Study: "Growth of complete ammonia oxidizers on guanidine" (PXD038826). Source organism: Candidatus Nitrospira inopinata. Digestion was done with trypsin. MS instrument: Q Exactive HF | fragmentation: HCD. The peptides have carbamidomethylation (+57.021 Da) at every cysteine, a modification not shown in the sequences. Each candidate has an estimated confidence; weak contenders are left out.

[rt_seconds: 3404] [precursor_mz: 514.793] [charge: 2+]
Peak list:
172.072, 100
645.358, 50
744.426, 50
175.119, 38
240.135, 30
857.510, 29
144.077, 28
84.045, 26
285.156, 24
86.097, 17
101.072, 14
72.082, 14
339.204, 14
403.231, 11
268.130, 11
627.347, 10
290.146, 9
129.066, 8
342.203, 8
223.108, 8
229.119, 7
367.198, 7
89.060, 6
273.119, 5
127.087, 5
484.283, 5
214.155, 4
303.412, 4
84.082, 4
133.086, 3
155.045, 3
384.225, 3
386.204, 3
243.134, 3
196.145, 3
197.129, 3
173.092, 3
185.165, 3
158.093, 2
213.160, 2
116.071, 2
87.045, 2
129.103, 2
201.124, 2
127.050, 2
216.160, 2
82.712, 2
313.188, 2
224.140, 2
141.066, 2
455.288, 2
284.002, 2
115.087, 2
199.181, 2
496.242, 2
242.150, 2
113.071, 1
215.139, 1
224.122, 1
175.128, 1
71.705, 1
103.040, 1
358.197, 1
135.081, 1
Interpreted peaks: 175.119: y1 +R | 290.146: y2 +D | 403.231: y3 +I | 645.358: y5 +EL | 744.426: y6 +V | 857.510: y7 +I | 172.072: b1 +(carb)-Q | 285.156: b2 +I | 384.225: b3 +V | 158.093: y1-17 | 273.119: y2-17 | 386.204: y3-17 | 627.347: y5-18 | 268.130: b2-17 | 367.198: b3-17 | 496.242: b4-17 | 144.077: a1 | 185.165: int(IV-28) | 201.124: int(VE-28) | 213.160: int(IV) | 215.139: int(EL-28) | 229.119: int(VE) | 243.134: int(EL) | 342.203: int(IVE) | 455.288: int(IVEL) | 72.082: imm. V | 84.045: imm. E-18 | 86.097: imm. L/I | 101.072: imm. Q
Candidates: {"(carb)-QIVELIDR": "80%"}
Neutral mass: 1027.571 Da